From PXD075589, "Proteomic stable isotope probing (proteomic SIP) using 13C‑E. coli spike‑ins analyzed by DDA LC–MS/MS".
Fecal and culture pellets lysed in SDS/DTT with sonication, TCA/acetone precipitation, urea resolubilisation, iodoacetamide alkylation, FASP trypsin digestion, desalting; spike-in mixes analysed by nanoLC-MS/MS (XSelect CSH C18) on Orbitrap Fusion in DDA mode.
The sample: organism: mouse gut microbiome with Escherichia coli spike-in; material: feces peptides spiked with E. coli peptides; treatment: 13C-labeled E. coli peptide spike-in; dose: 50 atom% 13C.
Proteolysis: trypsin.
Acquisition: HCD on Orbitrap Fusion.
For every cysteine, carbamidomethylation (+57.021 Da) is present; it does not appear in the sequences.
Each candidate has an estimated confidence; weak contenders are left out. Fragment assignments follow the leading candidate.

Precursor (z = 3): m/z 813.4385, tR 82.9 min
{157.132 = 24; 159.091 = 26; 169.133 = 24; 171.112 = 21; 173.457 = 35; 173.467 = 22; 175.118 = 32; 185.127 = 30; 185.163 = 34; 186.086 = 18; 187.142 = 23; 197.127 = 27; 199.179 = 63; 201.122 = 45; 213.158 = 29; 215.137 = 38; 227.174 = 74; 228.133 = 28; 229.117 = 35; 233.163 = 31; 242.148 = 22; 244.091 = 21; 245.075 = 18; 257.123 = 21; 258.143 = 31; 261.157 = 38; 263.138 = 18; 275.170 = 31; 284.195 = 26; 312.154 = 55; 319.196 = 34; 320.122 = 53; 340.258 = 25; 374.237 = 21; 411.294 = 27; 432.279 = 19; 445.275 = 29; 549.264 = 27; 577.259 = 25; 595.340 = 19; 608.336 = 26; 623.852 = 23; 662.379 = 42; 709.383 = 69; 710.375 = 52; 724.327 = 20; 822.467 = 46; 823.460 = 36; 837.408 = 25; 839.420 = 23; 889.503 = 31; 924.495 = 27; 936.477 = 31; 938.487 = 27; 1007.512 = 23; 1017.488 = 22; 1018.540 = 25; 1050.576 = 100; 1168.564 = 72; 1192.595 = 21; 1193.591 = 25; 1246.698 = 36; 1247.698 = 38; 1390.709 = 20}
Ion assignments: y2 275.170, y3 374.237, y4 445.275, y5 608.336, y6 709.383, y7 822.467, y9 1050.576, y11 1246.698, y11^2 623.852, b6 577.259, b7 724.327, b8 837.408, b9 936.477, b10 1007.512, b12 1192.595, y2-NH3 258.143, a6 549.264, int(VAA) 242.148, int(AAN) 257.123, int(LVA) 284.195, int(PVD) 312.154, int(GFD) 320.122, b12 iso1 1193.591, y11 iso1 1247.698
Peptide matches:
1. SGFDGIFLVAANPVDILTYAVQK (confident, 99%)
Modified residues: none; Precursor error: +1.8 ppm; Bonds covered: 13 of 22